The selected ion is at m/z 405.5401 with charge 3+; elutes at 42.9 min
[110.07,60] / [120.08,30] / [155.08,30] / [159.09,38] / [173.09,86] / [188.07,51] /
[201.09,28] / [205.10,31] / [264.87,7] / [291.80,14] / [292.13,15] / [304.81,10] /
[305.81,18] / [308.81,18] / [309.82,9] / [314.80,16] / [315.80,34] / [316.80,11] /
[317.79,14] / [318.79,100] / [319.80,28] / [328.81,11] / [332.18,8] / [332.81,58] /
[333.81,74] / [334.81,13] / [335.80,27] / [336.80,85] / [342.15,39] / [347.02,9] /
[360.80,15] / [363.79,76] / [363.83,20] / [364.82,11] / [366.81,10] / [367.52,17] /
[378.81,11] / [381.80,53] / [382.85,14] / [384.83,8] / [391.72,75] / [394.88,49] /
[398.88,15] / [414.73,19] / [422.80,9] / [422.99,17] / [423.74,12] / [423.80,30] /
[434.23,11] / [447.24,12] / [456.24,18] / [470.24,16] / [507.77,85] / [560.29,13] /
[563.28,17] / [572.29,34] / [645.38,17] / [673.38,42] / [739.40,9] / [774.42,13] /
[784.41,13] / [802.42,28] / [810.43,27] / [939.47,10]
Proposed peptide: AEFQRQLHW (prob. 0.99)
Elemental formula: C56H79N17O14 | Calculated mass: 1213.5992 Da | Precursor error: -0.6 ppm | Backbone bonds with an ion: 6 of 8 | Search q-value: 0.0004 | Protein match: Aryl hydrocarbon receptor (AHR, P35869) | Protein positions: 168-176 | Organism: Homo sapiens | Observed mass: 1213.598 Da | Residues the ladder does not order: R5-L7
What each peak is: 205.10 (y1 +W), 342.15 (y2 +H), 739.40 (y5 +RQL), 434.23 (y6^2+ +Q), 507.77 (y7^2+ +F), 572.29 (y8^2+ +E), 201.09 (b2 +AE), 563.28 (y8-18^2+), 173.09 (a2), 560.29 (int(FQRQ)), 110.07 (imm. H), 120.08 (imm. F), 159.09 (imm. W)

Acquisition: The sample comes from Homo sapiens. Experimental condition: material: tumor tissue; clinical group: clear cell renal cell carcinoma; extract: HLA class I peptides (W6/32 immunoprecipitation). The peptides were measured without protease digestion. These are HCD spectra acquired on LTQ Orbitrap.